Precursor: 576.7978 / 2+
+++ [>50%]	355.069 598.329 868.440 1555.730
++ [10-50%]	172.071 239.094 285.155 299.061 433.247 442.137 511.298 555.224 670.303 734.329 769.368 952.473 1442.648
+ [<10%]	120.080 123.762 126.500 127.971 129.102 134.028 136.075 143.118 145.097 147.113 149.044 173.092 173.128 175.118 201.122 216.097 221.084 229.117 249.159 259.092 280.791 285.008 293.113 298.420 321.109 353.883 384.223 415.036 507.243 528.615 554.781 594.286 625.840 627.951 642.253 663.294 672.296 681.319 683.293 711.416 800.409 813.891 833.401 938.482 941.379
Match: NGIVVYTDGSK
ID confidence: confident, 99%
Lower-ranked matches: none
Precursor error: -1.0 ppm
Intensity explained: 28%
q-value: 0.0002
Precursor neutral mass: 1151.581 Da
Fragment ions:
129.102	y1-H2O
136.075	Imm-Y
147.113	y1
172.071	b2
285.155	b3
384.223	b4
507.243	y5
670.303	y6
769.368	y7
868.440	y8

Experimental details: Sample species: Mus musculus. Sample details: material: CD4+ effector T cells; extract: Strep-Tactin affinity purification of PD-1 complexes. The sample was digested using trypsin. Instrument | Orbitrap Fusion Lumos. The software merged each recognised isotope cluster into one peak at charge 1.